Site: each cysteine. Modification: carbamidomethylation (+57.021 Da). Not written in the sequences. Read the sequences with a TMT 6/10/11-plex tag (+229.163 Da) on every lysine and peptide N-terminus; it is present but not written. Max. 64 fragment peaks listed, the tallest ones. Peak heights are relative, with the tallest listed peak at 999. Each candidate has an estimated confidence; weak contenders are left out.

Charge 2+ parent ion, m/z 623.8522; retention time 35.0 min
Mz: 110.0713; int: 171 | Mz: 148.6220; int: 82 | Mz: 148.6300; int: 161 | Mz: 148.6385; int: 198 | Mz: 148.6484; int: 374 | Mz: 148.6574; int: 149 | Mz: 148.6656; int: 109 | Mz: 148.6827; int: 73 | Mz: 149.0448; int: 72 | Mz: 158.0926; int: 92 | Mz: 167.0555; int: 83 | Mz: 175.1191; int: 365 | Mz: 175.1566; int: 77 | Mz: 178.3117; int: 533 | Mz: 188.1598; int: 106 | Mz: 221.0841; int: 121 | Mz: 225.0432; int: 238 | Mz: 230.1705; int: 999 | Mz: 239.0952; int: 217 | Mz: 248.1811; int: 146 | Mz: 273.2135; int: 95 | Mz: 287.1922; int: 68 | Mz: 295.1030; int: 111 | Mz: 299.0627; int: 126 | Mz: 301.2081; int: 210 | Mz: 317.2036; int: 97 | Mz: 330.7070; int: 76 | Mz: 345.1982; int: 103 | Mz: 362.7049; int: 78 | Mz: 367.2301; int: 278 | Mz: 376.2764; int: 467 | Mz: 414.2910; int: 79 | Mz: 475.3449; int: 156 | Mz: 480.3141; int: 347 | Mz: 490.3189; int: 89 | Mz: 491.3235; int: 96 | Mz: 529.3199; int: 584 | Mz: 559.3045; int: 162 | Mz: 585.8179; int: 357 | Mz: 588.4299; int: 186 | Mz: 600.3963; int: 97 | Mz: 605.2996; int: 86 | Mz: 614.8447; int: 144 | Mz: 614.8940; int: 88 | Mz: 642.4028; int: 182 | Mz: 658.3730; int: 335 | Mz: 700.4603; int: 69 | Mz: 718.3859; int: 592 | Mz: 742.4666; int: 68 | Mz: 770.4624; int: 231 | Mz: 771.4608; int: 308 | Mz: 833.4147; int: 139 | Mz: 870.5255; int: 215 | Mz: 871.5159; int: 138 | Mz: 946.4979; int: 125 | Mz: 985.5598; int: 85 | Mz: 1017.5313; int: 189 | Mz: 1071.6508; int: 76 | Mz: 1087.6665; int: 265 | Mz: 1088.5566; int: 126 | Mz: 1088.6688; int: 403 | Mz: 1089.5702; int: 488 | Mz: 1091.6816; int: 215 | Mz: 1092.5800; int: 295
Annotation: 175.1191 is y1, 605.2996 is y6, 718.3859 is y7, 833.4147 is y8, 946.4979 is y9, 301.2081 is b1, 414.2910 is b2, 529.3199 is b3, 642.4028 is b4, 770.4624 is b5, 871.5159 is b6, 985.5598 is b8, 158.0926 is y1-NH3, 273.2135 is a1, 742.4666 is a5, 614.8447 is parent-H2O^2+, 230.1705 is tag ion
What it could be: {"ALDLQTGGSR": 0.99}
PTMs: only the fixed ones; Intensity explained: 32%; Order taken from the database: none

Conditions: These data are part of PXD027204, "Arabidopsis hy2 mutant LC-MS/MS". Sample species: Arabidopsis thaliana. Experimental condition: strain: Col-4; material: seedlings; genotype: wild type; medium: half-strength Murashige and Skoog, 1% sucrose, agar; fraction: 5. The proteins had been digested by trypsin. How were the spectra acquired? On Orbitrap Fusion Lumos, using HCD.